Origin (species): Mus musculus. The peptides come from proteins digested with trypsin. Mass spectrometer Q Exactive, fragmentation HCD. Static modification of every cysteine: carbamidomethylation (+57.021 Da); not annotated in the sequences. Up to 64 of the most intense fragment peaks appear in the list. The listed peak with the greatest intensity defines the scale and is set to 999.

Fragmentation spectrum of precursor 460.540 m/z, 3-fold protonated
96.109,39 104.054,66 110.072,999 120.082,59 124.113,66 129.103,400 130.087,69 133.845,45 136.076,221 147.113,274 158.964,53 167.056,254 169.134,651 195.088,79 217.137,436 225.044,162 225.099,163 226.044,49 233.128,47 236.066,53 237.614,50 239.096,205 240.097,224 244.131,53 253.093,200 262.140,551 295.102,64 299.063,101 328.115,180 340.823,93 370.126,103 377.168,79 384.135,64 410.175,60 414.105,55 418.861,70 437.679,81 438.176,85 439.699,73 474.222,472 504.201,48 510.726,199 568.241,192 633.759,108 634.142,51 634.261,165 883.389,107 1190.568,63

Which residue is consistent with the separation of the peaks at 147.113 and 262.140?
The gap comes to 115.027. The residue that fits is aspartate (D), residue mass 115.027.

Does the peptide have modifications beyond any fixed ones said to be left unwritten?
Negative.

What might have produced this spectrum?
LMDHGQSHPDDK
Confidence: confident

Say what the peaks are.
147.113 y1, 262.140 y2, 377.168 y3, 474.222 y4, 237.614 y4 2+, 883.389 y8, 510.726 y9 2+, 340.823 y9 3+, 568.241 y10 2+, 633.759 y11 2+, 129.103 y1-H2O, 130.087 y1-NH3, 244.131 y2-H2O, 217.137 a2, 195.088 internal-HG, 225.099 internal-SH, 253.093 internal-DH, 328.115 internal-PDD, 384.135 internal-MDH, 438.176 internal-DHGQ, 104.054 imm. M, 110.072 imm. H, 634.261 y11 2+ 13C